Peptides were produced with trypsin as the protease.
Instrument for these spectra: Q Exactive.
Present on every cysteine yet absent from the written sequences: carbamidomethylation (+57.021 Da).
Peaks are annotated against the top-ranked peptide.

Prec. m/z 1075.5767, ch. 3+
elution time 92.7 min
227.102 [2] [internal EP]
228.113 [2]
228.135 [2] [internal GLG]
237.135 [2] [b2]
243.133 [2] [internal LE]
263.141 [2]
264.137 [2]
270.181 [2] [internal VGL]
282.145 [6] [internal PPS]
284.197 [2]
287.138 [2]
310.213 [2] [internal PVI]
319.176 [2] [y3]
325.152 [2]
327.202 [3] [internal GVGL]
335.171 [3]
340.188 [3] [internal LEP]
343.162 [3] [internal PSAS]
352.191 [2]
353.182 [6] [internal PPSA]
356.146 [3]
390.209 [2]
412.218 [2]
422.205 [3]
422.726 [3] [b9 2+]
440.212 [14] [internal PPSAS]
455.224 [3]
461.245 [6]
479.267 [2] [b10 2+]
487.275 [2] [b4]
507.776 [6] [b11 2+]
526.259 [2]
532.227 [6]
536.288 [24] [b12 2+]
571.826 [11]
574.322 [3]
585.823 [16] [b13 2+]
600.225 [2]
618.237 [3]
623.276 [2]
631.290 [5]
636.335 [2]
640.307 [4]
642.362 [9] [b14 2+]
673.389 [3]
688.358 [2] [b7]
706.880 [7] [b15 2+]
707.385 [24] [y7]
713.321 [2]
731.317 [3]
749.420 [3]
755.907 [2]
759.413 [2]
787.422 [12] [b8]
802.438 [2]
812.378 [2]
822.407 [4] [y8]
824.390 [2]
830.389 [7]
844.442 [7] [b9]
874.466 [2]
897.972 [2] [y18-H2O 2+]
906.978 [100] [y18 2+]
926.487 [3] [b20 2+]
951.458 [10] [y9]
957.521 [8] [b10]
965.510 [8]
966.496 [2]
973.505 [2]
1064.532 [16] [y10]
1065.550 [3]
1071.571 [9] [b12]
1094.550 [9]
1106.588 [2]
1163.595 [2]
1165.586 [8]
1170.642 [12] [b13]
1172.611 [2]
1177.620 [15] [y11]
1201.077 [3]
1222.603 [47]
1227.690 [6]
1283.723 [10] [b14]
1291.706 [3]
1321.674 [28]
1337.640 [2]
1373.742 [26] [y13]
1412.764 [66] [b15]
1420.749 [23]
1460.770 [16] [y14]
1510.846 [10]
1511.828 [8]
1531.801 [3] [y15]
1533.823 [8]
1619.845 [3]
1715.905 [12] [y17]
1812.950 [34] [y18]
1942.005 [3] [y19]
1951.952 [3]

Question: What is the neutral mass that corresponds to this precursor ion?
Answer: From (m/z − 1.00728) × 3 we get 3223.708 Da.

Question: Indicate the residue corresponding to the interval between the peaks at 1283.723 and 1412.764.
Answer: The gap comes to 129.041. The residue that fits is glutamate (E), residue mass 129.043.

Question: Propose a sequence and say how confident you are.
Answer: HVHLSGGVGLGGVLEPPSASPVIIEDGAFLGSR
Certainty: 99%
Could also be: none

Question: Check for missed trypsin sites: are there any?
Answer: The peptide contains none.

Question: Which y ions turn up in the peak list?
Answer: y3, y7, y8, y9, y10, y11, y13, y14, y15, y17, y18 and y19.